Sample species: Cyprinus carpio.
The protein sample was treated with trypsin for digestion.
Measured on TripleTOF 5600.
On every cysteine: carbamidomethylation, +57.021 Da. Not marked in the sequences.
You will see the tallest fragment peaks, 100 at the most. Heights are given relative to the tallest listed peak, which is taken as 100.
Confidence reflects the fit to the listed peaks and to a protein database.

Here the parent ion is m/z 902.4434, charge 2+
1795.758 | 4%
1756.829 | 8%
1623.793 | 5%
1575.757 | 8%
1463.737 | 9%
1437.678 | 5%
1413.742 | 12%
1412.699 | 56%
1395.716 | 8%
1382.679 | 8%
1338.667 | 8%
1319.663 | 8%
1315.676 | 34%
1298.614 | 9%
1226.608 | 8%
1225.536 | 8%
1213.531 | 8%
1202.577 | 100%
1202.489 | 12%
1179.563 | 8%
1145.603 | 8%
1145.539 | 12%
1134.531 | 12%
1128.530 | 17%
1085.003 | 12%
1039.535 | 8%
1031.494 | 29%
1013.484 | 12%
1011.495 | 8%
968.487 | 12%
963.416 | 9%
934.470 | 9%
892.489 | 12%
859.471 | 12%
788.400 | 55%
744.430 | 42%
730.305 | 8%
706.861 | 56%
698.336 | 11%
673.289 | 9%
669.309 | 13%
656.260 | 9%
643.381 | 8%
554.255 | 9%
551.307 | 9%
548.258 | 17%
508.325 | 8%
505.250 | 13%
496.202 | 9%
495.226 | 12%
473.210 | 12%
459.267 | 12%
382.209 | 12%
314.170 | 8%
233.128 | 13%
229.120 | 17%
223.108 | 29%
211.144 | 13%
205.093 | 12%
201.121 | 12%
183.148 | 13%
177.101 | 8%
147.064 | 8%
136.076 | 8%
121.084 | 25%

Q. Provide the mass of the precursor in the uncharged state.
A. 1802.872 Da; that is (m/z − 1.00728) times 2.

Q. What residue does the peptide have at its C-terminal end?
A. It is arginine (R).

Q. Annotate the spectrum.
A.
459.267	y4
643.381	y6 +AL
744.430	y7 +T
859.471	y8 +D
1031.494	y10 +GD
1145.539	y11 +N
1202.577	y12 +G
1315.676	y13 +I
1412.699	y14 +P
706.861	y14(2+)
1575.757	y15 +Y
788.400	y15(2+)
229.120	b2 +VE
1013.484	y10-H2O
1128.530	y11-NH3
1298.614	y13-NH3
698.336	y14-NH3(2+)
201.121	a2
183.148	int(PI-CO)
211.144	int(PI)
382.209	int(PIGN)
554.255	int(PIGNGD)
136.076	immonium Y

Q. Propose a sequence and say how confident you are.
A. VEYPIGNGDDTALNGIR
ID confidence: 99%